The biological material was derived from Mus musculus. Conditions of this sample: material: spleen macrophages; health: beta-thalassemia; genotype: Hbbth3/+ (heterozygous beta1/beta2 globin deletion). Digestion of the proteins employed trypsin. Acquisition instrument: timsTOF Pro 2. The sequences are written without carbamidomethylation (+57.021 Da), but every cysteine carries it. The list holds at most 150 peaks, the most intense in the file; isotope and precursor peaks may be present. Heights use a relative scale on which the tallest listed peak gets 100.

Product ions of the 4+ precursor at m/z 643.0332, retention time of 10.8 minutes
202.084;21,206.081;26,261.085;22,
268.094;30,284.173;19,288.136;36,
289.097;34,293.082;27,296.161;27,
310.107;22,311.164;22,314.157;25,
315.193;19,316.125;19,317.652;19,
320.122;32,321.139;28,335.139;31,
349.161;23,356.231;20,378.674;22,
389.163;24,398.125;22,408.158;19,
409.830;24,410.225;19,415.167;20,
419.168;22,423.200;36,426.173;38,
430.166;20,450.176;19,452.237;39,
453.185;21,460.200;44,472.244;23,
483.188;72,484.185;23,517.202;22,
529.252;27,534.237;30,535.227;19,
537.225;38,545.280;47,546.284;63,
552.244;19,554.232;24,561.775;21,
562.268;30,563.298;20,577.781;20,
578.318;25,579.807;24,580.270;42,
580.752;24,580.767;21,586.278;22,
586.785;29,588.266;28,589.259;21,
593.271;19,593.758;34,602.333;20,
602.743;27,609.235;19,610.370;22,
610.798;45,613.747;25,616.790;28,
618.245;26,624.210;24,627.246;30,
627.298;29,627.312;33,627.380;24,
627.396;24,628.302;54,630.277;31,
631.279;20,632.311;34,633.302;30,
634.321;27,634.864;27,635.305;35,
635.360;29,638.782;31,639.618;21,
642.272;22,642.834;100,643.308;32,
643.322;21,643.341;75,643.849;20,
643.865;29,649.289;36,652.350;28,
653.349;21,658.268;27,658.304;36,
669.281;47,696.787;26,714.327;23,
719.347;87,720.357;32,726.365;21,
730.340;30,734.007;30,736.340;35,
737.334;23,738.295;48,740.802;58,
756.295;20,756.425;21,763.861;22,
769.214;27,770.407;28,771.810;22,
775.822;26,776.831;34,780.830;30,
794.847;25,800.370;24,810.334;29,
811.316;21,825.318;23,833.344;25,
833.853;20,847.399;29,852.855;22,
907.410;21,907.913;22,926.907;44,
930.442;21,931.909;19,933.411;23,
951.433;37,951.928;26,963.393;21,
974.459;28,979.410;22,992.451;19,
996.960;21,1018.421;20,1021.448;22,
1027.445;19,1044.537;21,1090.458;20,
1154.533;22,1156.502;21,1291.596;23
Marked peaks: y2 +HK at 284.173, y5 +GFG at 545.280, y6 +S at 632.311, y7 +S at 719.347, y8 +Q at 847.399, y19 2+ at 907.410, b5 at 426.173, b6 +G at 483.188, b7 +W at 669.281, b7 2+ at 335.139, b8 +S at 756.295, b15 2+ at 696.787, b18 2+ +SVS at 833.344, y12-H2O 2+ at 580.270, b5-H2O at 408.158, b8-H2O at 738.295, b9-H2O at 825.318, b17-H2O 2+ at 780.830, b19-H2O 2+ at 852.855, p-NH3 4+ at 638.782, int(GPHG) at 349.161, y12-H2O 2+ isotope at 580.767, b18 2+ isotope at 833.853, y19 2+ isotope at 907.913
Putative IDs:
#1 HGSGSGWSSSNGPHGSVSGQSSGFGHK | very likely
Modified residues: none
Elemental formula: C106H153N37O39
Calculated monoisotopic mass: 2568.1126 Da
Precursor error: -3.5 ppm
Backbone bonds with an ion: 11 of 26
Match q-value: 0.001
Source protein: Hornerin (HRNR, Q86YZ3)
Location: 678-704
Protein's organism: Homo sapiens
Neutral mass: 2568.104 Da
Stretches of unproven order: H1-S5, S9-G15, S16-S18, G23-G25, H26-K27